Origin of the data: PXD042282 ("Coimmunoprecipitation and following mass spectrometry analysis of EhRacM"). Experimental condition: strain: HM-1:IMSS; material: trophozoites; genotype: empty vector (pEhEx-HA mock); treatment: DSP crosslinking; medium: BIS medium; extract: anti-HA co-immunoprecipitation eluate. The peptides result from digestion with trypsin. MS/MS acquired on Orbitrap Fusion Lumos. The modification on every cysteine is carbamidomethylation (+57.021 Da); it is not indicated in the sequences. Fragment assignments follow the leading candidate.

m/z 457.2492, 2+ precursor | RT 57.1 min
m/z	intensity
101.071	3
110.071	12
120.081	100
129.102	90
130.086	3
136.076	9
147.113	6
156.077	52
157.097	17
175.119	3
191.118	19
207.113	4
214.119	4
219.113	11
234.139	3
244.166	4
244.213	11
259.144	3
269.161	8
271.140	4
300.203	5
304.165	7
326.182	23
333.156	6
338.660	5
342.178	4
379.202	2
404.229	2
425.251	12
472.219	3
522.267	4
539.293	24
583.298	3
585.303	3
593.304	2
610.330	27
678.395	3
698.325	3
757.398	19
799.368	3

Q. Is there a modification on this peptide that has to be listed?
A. No, none.

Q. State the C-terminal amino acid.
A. Histidine [H].

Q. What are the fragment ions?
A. y_1 +H (156.077) | y_2 +L (269.161) | y_3 +G (326.182) | y_4 +V (425.251) | y_5 +N (539.293) | y_6 +A (610.330) | y_7 +F (757.398) | y_7(2+) (379.202) | b_2 +GV (157.097) | b_3 +F (304.165) | y_5-NH3 (522.267) | y_6-NH3 (593.304) | b_5-NH3 (472.219) | a_2 (129.102) | FA-CO internal (191.118) | NV internal (214.119) | FA internal (219.113) | NVG internal (271.140) | FAN internal (333.156) | ANVG internal (342.178) | imm. H (110.071) | imm. F (120.081)

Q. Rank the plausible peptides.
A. GVFANVGLH - almost certain